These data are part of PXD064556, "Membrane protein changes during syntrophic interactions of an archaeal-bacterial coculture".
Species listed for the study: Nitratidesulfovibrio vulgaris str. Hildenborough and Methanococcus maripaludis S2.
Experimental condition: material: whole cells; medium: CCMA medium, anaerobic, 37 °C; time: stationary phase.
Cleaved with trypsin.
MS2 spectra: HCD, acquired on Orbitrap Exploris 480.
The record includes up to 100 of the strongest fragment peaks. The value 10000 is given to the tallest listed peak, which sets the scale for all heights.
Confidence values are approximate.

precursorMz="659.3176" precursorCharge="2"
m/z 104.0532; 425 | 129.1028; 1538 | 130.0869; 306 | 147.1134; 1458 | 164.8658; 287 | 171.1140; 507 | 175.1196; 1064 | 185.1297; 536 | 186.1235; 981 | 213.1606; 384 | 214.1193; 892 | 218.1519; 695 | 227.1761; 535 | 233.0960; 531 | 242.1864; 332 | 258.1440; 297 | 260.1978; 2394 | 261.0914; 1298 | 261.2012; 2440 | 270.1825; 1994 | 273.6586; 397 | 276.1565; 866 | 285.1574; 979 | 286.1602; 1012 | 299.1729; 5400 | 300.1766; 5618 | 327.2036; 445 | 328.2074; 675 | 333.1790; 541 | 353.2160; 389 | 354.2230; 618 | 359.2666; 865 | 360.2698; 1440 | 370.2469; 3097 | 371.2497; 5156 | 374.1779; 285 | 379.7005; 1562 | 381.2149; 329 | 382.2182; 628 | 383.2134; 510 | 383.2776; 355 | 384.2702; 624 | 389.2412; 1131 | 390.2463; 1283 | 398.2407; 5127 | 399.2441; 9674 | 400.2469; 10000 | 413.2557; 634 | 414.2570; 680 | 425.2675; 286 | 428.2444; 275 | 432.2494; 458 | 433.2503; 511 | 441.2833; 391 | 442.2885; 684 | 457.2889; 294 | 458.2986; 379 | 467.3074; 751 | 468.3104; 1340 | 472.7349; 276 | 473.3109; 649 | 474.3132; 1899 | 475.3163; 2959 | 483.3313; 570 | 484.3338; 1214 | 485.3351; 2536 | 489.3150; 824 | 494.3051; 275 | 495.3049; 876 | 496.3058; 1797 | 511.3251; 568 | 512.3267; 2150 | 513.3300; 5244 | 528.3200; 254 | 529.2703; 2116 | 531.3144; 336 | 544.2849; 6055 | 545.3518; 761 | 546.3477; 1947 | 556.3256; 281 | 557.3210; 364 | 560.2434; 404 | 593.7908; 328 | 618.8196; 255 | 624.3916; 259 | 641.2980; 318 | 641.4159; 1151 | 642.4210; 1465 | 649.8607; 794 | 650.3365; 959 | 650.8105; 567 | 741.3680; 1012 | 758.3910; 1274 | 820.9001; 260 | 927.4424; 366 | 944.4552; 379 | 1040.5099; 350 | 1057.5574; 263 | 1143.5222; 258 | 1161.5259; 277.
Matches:
1) MELGEPDASGRR (0.90)
Calculated mass: 1316.6143 Da | Share of listed intensity explained: 10% | Backbone bonds with an ion: 5 of 11 | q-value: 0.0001 | Source protein: Glutamate synthase, small subunit (gltA, Q728X6) | Position in protein: 372-383 | Neutral mass: 1316.621 Da
What each peak is: 529.2703 = y10^2 | 379.7005 = y7^2 | 261.0914 = b2 | 758.3910 = y7 | 175.1196 = y1 | 741.3680 = y7-17 | 650.8105 = precursor-17^2 | 233.0960 = a2 | 104.0532 = Imm-M | 560.2434 = b5 | 944.4552 = y9 | 927.4424 = y9-17 | 1040.5099 = y10-17 | 593.7908 = y11^2 | 374.1779 = b3 | 472.7349 = y9^2 | 1057.5574 = y10 | 1143.5222 = b11